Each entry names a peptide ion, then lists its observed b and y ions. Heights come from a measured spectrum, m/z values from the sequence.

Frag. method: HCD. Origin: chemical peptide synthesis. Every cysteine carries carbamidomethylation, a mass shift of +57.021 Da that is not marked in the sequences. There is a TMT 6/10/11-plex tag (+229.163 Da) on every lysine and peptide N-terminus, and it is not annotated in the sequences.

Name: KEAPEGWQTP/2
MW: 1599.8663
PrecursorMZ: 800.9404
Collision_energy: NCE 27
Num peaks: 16
116.0706 2 y1
217.1183 5 y2
345.1768 1 y3
507.3052 6 b5++
535.8160 2 b6++
587.4281 1 b1
628.8556 10 b7++
692.8849 54 b8++
716.4707 2 b2
743.4088 100 b9++
787.5078 5 b3
814.3730 2 y7
1013.6031 2 b5
1070.6246 1 b6
1256.7040 3 b7
1384.7626 2 b8

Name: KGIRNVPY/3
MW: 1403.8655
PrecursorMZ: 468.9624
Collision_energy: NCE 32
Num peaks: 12
182.0812 1 y1
279.1339 100 y2
294.2177 6 b1++
322.7284 3 b2++
378.2024 3 y3
379.2704 10 b3++
457.3210 9 b4++
514.3425 33 b5++
563.8767 34 b6++
648.3464 3 y5
761.4304 3 y6
818.4519 13 y7

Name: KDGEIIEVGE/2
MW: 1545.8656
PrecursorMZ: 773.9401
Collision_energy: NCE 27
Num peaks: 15
148.0604 2 y1
205.0819 6 y2
304.1503 4 y3
433.1929 2 y4
501.3052 19 b5++
557.8472 27 b6++
587.4281 1 b1
622.3685 100 b7++
671.9028 51 b8++
700.4135 17 b9++
702.4550 5 b2
888.5191 3 b4
1001.6031 3 b5
1114.6873 3 b6
1243.7299 4 b7

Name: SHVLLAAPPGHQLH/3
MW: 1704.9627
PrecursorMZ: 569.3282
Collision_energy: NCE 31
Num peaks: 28
156.0768 39 y1
227.6342 4 b2++
269.1608 3 y2
277.1684 40 b3++
317.2022 1 b1
333.7104 96 b4++
344.6799 11 y6++
390.2525 100 b5++
393.2063 69 y7++
397.2194 3 y3
425.7710 67 b6++
428.7249 4 y8++
454.2611 37 b2
461.2896 11 b7++
509.8160 1 b8++
534.2783 6 y4
553.3296 44 b3
591.2997 8 y5
666.4136 29 b4
688.3525 30 y6
719.4119 2 b12++
779.4977 10 b5
785.4053 89 y7
850.5348 15 b6
856.4424 12 y8
921.5719 16 b7
927.4796 8 y9
1040.5636 4 y10

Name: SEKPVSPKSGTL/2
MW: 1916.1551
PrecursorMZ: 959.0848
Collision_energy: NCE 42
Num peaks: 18
317.2022 35 b1
446.2448 72 b2
543.8316 14 b6++
734.4610 10 y5
736.4661 10 y10++
770.9869 17 b8++
800.9874 9 y11++
803.5027 100 b3
814.5029 16 b9++
831.5137 95 y6
843.0137 7 b10++
893.5375 10 b11++
900.5555 22 b4
918.5458 47 y7
999.6239 29 b5
1017.6142 5 y8
1086.6559 28 b6
1114.6670 54 y9

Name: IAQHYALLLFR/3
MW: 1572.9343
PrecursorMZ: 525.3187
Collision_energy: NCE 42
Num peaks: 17
175.1190 20 y1
322.1874 5 y2
340.2081 33 b4++
343.2543 18 b1
414.2914 40 b2
421.7397 11 b5++
435.2714 8 y3
457.2583 13 b6++
513.8004 2 b7++
516.8031 1 y8++
542.3500 100 b3
548.3555 12 y4
661.4396 16 y5
679.4089 13 b4
732.4767 34 y6
895.5400 15 y7
1032.5989 1 y8

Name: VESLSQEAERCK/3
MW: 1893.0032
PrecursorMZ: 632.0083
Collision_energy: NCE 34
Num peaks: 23
268.6568 6 y2++
329.2386 59 b1
346.7074 59 y3++
376.2757 52 y1
411.2287 5 y4++
446.7473 100 y5++
458.2812 54 b2
511.2685 6 y6++
536.3064 68 y2
545.3132 48 b3
575.2979 9 y7++
618.8138 14 y8++
658.3973 58 b4
679.8593 13 b10++
692.4075 7 y3
718.8719 31 y10++
745.4293 33 b5
783.3932 39 y11++
873.4879 17 b6
892.4872 5 y5
1002.5305 15 b7
1073.5676 5 b8
1202.6102 4 b9

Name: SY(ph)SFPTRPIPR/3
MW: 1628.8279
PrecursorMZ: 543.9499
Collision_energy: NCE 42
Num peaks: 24
175.1190 48 y1
241.6579 4 y4++
272.1717 50 y2
317.2022 15 b1
319.7085 7 y5++
370.2323 3 y6++
385.2558 6 y3
418.7587 45 y7++
482.3085 100 y4
492.2929 10 y8++
535.8089 10 y9++
560.2319 15 b2
574.7706 16 b7++
623.2969 4 b8++
638.4097 2 y5
647.2639 49 b3
657.3237 8 y10++
679.8390 8 b9++
728.3654 9 b10++
739.4573 1 y6
794.3323 32 b4
836.5101 6 y7
992.4328 1 b6
1070.6106 1 y9

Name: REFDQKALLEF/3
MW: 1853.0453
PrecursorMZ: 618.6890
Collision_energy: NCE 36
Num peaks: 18
166.0863 42 y1
193.6393 3 b1++
258.1606 7 b2++
295.1288 3 y2
331.6948 3 b3++
386.2713 4 b1
389.2083 100 b4++
453.2375 7 b5++
515.3139 4 b2
631.8665 42 b6++
662.3823 3 b3
667.3851 87 b7++
723.9271 88 b8++
777.4092 43 b4
780.4691 31 b9++
844.9904 21 b10++
905.4678 7 b5
1077.6505 18 y7

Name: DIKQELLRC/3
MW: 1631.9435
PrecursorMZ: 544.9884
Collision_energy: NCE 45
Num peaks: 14
179.0485 27 y1
335.1496 10 y2
345.1971 71 b1
408.2732 50 b3++
448.2337 8 y3
472.3025 45 b4++
536.8238 100 b5++
561.3177 19 y4
588.3420 4 y7++
593.3658 24 b6++
644.8841 18 y8++
649.9078 12 b7++
690.3604 7 y5
818.4189 7 y6

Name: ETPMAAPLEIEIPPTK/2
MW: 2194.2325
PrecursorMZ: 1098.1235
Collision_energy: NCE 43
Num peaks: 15
359.2128 56 b1
376.2757 32 y1
460.2605 50 b2
477.3234 15 y2
557.3132 4 b3
574.3762 46 y3
671.4290 100 y4
688.3537 37 b4
759.3909 49 b5
784.5130 3 y5
830.4280 42 b6
927.4807 1 b7
1040.5648 3 b8
1169.6074 5 b9
1282.6914 2 b10

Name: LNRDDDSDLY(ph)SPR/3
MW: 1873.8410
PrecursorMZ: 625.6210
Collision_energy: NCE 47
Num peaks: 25
175.1190 44 y1
272.1717 35 y2
307.2028 7 b3++
343.2543 24 b1
359.2037 19 y3
364.7163 21 b4++
422.2297 39 b5++
457.2972 19 b2
479.7432 35 b6++
523.2592 9 b7++
580.7727 100 b8++
602.2334 20 y4
613.3983 1 b3
637.3147 7 b9++
715.3174 28 y5
758.8295 1 b10++
802.3456 3 b11++
830.3444 6 y6
843.4522 2 b5
917.3765 9 y7
958.4791 3 b6
1032.4034 3 y8
1147.4303 2 y9
1160.5381 5 b8
1262.4573 2 y10

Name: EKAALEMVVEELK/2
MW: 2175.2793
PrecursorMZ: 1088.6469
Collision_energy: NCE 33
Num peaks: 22
359.2128 12 b1
376.2757 100 y1
489.3598 69 y2
618.4024 38 y3
665.8939 27 b8++
715.4281 18 b9++
716.4707 32 b2
747.4450 31 y4
779.9494 14 b10++
787.5078 26 b3
844.4707 41 b11++
846.5134 42 y5
858.5449 28 b4
909.5442 32 y12++
945.5818 15 y6
971.6290 26 b5
1076.6223 20 y7
1100.6716 31 b6
1231.7120 19 b7
1318.7489 12 y9
1330.7805 16 b8
1687.9341 12 b11

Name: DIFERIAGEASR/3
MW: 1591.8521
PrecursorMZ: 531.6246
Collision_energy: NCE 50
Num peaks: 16
175.1190 68 y1
262.1510 6 y2
333.1881 21 y3
345.1971 100 b1
430.2408 4 y8++
445.7503 6 b5++
458.2812 43 b2
462.2307 3 y4
519.2521 15 y5
568.2964 3 y10++
590.2892 30 y6
605.3496 19 b3
624.8384 7 y11++
630.8429 4 b9++
703.3734 13 y7
734.3922 7 b4